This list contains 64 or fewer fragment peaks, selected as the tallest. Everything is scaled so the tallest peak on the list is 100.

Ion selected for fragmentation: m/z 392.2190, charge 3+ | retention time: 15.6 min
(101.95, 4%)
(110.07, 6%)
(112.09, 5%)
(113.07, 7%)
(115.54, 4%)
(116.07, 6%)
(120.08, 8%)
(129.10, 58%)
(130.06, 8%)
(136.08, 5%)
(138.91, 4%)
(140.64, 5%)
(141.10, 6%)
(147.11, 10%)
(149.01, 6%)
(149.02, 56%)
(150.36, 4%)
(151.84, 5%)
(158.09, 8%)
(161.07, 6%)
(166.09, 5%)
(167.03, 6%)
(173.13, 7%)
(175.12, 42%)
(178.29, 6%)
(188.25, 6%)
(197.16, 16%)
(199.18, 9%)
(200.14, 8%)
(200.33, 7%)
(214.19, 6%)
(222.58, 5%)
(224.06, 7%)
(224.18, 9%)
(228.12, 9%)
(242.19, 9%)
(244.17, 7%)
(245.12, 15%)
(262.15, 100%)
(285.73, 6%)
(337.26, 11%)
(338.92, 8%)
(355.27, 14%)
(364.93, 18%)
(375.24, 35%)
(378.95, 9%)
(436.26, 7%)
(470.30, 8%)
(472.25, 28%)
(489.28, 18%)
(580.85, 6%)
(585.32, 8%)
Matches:
1. KLIDDTNISR (99%)
Formula: C49H87N15O18
Theoretical neutral mass: 1173.6354 Da
Precursor mass error: -0.2 ppm
Intensity explained: 47%
Bonds covered: 8 of 9
Order taken from the database: K1-L2
Annotation:
- y1+, 175.12
- y2+, 262.15
- y3+, 375.24
- y4+, 489.28
- b2+, 242.19
- b3+, 355.27
- b4+, 470.30
- b5+, 585.32
- y1-NH3+, 158.09
- y2-NH3+, 245.12
- y4-NH3+, 472.25
- b2-H2O+, 224.18
- b3-H2O+, 337.26
- a2+, 214.19
- R-NH3 immonium, 112.09

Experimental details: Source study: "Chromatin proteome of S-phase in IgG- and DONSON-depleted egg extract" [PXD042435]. Biological source: Xenopus laevis. The sample: material: egg extract replicating chromatin; fraction: band 09. The digestion used trypsin. Spectra from Orbitrap Fusion Lumos.